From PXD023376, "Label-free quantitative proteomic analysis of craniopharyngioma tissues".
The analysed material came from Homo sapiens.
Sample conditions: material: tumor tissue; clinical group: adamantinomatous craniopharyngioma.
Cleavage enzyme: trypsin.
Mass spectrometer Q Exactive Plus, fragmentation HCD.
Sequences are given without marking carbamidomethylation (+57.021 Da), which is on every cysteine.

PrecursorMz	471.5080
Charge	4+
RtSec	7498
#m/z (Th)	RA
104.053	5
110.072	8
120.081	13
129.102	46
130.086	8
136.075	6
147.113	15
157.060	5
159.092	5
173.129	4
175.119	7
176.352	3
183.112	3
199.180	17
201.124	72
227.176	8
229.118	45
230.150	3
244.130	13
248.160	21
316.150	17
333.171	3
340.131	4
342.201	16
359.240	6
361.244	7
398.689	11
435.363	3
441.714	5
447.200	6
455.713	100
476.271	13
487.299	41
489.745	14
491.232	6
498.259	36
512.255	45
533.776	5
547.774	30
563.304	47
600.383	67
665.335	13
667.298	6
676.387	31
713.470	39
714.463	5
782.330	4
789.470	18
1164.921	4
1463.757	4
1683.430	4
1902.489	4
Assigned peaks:
- 455.713: b9^2
- 201.124: internal-LS
- 563.304: y5
- 129.102: y1-H2O
- 229.118: internal-DL
- 512.255: b10^2
- 487.299: y9^2
- 676.387: y6
- 547.774: b11^2
- 248.160: y2
- 789.470: y7
- 316.150: internal-LSD
- 199.180: internal-LL-CO
- 147.113: y1
- 665.335: b7
- 244.130: b2
- 476.271: y4
- 398.689: b8^2
- 110.072: Imm-H
- 227.176: internal-LL
- 130.086: y1-NH3
- 361.244: y3
- 447.200: b9-NH3^2
- 104.053: Imm-M
- 173.129: internal-LS-CO
- 230.150: y2-H2O
- 183.112: internal-LS-H2O
- 333.171: b7^2
Assignment: KN(+0.98)GGLGHMNIALLSDLTK
Posterior probability: 98%
Chemical formula: C81H139N23O26S
Calculated monoisotopic mass: 1881.9982 Da
Matched intensity: 71%
Bonds covered: 12 of 17
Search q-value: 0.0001
From protein: Thioredoxin-dependent peroxide reductase, mitochondrial (PRDX3, P30048)
Protein positions: 149-166
Species: Homo sapiens
Residues the ladder does not order: K1-N2, G3-H7